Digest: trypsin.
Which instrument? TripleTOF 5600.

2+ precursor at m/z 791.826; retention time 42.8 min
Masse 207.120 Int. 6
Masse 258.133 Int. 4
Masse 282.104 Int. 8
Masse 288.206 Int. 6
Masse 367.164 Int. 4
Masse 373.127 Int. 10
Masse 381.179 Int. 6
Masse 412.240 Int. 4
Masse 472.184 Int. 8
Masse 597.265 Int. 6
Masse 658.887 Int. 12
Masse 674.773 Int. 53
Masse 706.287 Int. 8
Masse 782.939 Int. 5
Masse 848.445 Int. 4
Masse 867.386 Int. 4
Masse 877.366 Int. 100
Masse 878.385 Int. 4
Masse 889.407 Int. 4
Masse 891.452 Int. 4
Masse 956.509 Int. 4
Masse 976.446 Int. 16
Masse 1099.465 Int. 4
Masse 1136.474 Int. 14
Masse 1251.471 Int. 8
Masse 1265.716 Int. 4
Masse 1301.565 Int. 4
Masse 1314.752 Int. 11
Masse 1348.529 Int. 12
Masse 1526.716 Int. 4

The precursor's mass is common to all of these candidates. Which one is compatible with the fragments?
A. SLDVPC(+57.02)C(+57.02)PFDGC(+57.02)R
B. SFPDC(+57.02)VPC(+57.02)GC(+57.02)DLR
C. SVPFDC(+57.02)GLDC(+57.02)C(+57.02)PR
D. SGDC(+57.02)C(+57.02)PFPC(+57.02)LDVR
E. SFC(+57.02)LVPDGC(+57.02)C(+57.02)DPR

Answer: B, SFPDC(+57.02)VPC(+57.02)GC(+57.02)DLR. Ion matches (b and y): 0 for A, 8 for B, 2 for C, 0 for D and 2 for E.

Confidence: 99%
Matched peaks: y(2) at 288.21; y(7) at 877.37; y(8) at 976.45; y(9) at 1136.47; y(10) at 1251.47; y(11) at 1348.53; y(11)^2 at 674.77; b(6) at 706.29; int(PDC(+57.02)V) at 472.18